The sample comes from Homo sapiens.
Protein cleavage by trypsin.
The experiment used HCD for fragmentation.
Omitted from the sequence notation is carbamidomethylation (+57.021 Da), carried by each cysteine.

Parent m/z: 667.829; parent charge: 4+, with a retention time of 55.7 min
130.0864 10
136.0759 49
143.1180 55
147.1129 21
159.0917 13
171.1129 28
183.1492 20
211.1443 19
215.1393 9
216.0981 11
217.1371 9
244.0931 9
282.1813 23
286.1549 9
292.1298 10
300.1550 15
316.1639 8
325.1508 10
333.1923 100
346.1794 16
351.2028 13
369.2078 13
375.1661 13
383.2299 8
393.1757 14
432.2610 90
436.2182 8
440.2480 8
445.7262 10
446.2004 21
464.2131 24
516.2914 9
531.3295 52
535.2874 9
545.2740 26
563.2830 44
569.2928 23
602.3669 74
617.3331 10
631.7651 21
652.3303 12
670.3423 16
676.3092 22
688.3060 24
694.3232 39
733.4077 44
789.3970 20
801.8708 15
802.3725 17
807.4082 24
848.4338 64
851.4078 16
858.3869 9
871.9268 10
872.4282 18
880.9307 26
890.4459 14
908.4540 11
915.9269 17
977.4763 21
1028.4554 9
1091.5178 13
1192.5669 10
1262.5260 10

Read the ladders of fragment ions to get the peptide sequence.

The precursor at m/z 667.829, charge 4+, has a neutral mass of 2667.287 Da.

y series from the C-terminal end, starting value H2O + H+ (19.018):
y1 147.1129: +128.0951 = K
y2 333.1923: +186.0794 = W
y3 432.2610: +99.0687 = V
y4 531.3295: +99.0685 = V
y5 602.3669: +71.0374 = A
y6 733.4077: +131.0408 = M
y7 848.4338: +115.0261 = D
y8 977.4763: +129.0425 = E
y9 1091.5178: +114.0415 = N
y10 1192.5669: +101.0491 = T
What is left from the last y ion to MH+: 1475.73 = a stretch that the mass alone does not identify

Stepping through the b ions from the N-terminus, beginning from a proton (1.007):
b(n) 292.1298: +291.1225 = possibly Q + Y
b(n) 393.1757: +101.0459 = T
b(n) 464.2131: +71.0374 = A
b(n) 563.2830: +99.0699 = V
b(n) 694.3232: +131.0402 = M
b(n) 807.4082: +113.0850 = L/I
b(n) 908.4540: +101.0458 = T

Given the precursor mass, the b ion at 908.4540 and the y ion at 1192.5669 break bonds that are 568.28 apart: a stretch that the mass alone does not identify

Putting the steps together: (291.1225 Da)TAVMLT(568.28 Da)TNEDMAVVWK. This is not a full sequence. Each L may be isoleucine.

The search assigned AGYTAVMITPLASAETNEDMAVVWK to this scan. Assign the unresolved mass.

AGY weighs 291.122, for the gap of 291.1225.
PLASAE weighs 568.286, for the gap of 568.28.
Its calculated mass is 2667.292 Da, and the precursor gives 2667.287.

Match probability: 0.99
Marked peaks:
  333.1923 y(2)
  432.2610 y(3)
  602.3669 y(5)
  848.4338 y(7)
  143.1180 int(AV-CO)
  531.3295 y(4)
  136.0759 Imm-Y
  563.2830 b(6)
  733.4077 y(6)
  694.3232 b(7)
  171.1129 int(AV)
  545.2740 b(6)-H2O
  880.9307 y(16)(2+)
  807.4082 b(8)
  464.2131 b(5)
  569.2928 int(PLASAE)
  282.1813 int(PLA)
  676.3092 b(7)-H2O
  147.1129 y(1)
  446.2004 b(5)-H2O
  977.4763 y(8)
  183.1492 int(PL-CO)
  789.3970 b(8)-H2O
  211.1443 int(PL)
  872.4282 y(16)-H2O(2+) isotope
  346.1794 int(MIT)
  890.4459 b(9)-H2O
  393.1757 b(4)
  159.0917 Imm-W
  1091.5178 y(9)
  375.1661 b(4)-H2O
  216.0981 int(TN)
  908.4540 b(9)
  292.1298 b(3)
  1192.5669 y(10)
  130.0864 y(1)-NH3
  871.9268 y(16)-H2O(2+)
  535.2874 a(6)
  244.0931 int(NE)
  286.1549 int(VW)
  215.1393 int(IT)
  383.2299 int(TPLA)
  436.2182 a(5)
  440.2480 int(PLASA)
  316.1639 y(2)-NH3